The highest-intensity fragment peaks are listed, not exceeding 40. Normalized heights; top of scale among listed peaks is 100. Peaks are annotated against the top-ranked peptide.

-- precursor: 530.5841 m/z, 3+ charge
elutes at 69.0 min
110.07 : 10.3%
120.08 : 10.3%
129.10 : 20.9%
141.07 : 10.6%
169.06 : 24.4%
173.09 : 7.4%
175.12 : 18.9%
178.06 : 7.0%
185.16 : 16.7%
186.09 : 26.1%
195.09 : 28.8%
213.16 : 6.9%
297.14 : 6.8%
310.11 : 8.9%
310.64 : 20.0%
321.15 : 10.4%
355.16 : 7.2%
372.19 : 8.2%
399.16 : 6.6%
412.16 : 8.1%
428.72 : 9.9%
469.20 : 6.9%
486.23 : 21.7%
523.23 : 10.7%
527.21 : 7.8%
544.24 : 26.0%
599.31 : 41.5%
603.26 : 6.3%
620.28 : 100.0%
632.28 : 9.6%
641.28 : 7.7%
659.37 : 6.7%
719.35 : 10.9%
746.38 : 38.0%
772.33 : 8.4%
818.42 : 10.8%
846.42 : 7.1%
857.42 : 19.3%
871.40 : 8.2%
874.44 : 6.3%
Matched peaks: 620.28 -> y5; 544.24 -> b5; 310.64 -> y5++; 175.12 -> y1; 719.35 -> y6; 818.42 -> y7; 523.23 -> y4; 321.15 -> b6++; 772.33 -> b7; 871.40 -> b8; 527.21 -> b5-NH3; 641.28 -> b6; 603.26 -> y5-NH3
Best hit: GKEDNPMVVPTC(+57.02)SR (99%)
Modifications: carbamidomethylation on C12
Monoisotopic mass: 1588.7338 Da
Precursor error: -2.1 ppm
Matched intensity: 39%
Bond coverage: 7 of 13
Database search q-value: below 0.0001
Source protein: Valine--tRNA ligase (glp-4, Q9U1Q4)
Residues: 434-447
Protein's organism: Caenorhabditis elegans
Order not fixed by the main ion series: G1-N5, T11-S13

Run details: This one is from Caenorhabditis elegans. Conditions of this sample: material: whole animals, neuronal proteins labelled by TurboID; genotype: pan-neuronal pkc-1(A160E) gain of function; pan-neuronal TurboID; time: young adult; extract: streptavidin-enriched proteins, total peptides. The digest was prepared with trypsin. The fragmentation method was HCD, and the measurements were made on Q Exactive HF.